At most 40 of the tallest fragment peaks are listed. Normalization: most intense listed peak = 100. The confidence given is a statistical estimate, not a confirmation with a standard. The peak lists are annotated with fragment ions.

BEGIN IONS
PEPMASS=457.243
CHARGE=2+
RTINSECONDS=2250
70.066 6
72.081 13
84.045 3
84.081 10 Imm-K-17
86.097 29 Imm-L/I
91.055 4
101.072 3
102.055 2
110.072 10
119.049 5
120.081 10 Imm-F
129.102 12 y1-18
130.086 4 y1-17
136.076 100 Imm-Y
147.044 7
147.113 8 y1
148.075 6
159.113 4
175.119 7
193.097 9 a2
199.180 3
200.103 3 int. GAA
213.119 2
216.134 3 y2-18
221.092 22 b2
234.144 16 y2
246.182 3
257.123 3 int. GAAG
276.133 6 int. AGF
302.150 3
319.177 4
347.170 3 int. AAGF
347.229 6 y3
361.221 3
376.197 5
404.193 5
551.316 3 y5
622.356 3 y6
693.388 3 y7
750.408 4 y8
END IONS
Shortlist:
#1 YGAAGFISK - confident, 99%
Modifications: none
Explained intensity: 73%
Bonds covered: 7 of 8
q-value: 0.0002
Observed mass: 912.471 Da
Order taken from the database: G5-F6

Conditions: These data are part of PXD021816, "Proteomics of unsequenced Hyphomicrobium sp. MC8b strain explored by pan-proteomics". Biological source: Hyphomicrobium sp. MC8b. Sample conditions: strain: MC8b; material: cells; medium: mineral minimal medium; time: exponential phase; genome: PRJEB40967. The peptides result from digestion with trypsin. Data acquired on Q Exactive HF.